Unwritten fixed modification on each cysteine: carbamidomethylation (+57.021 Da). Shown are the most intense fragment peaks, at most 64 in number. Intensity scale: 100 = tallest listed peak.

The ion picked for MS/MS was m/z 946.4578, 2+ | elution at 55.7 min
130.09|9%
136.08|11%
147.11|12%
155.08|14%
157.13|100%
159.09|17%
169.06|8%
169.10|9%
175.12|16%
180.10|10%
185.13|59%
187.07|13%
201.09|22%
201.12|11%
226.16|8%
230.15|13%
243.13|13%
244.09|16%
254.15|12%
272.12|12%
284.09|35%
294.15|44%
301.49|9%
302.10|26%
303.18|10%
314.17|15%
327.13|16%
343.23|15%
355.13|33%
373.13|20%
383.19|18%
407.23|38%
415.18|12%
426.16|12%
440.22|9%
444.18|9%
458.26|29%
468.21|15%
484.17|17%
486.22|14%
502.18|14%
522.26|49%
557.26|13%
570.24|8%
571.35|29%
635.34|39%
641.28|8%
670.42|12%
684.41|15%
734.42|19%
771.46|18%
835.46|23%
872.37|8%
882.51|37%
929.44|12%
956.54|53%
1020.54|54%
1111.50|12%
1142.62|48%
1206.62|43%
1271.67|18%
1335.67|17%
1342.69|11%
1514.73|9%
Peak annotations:
147.11 y_1
294.15 y_2
407.23 y_3
522.26 y_4
635.34 y_5
734.42 y_6
835.46 y_7
1020.54 y_9
1206.62 y_10
1335.67 y_11
185.13 b_2
314.17 b_3
486.22 b_5
557.26 b_6
872.37 b_8
130.09 y_1-NH3
230.15 y_2-CH4SO
343.23 y_3-CH4SO
458.26 y_4-CH4SO
571.35 y_5-CH4SO
670.42 y_6-CH4SO
771.46 y_7-CH4SO
956.54 y_9-CH4SO
1142.62 y_10-CH4SO
1271.67 y_11-CH4SO
1342.69 y_12-CH4SO
468.21 b_5-H2O
157.13 a_2
169.06 int. EG-H2O
187.07 int. EG
201.09 int. AE
201.12 int. TV
243.13 int. LE
244.09 int. GDA
284.09 int. EGD-H2O
302.10 int. EGD
373.13 int. EGDA
415.18 int. LEGD
159.09 imm. W
What it could be:
1. ALEGDAEWGQTVLDLM[Oxidation]K, 0.99
Mods: oxidation on M16
Molecular formula: C82H130N20O29S
Monoisotopic mass: 1890.9033 Da
Error: -1.2 ppm
Explained intensity: 75%
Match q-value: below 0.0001
Species: Streptomyces peucetius
Precursor neutral mass: 1890.901 Da

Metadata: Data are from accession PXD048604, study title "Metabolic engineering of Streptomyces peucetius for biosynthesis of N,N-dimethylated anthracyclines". Taxonomy: Streptomyces peucetius subsp. caesius. The proteins underwent trypsin digestion. Fragmentation by HCD; spectra measured on Q Exactive HF.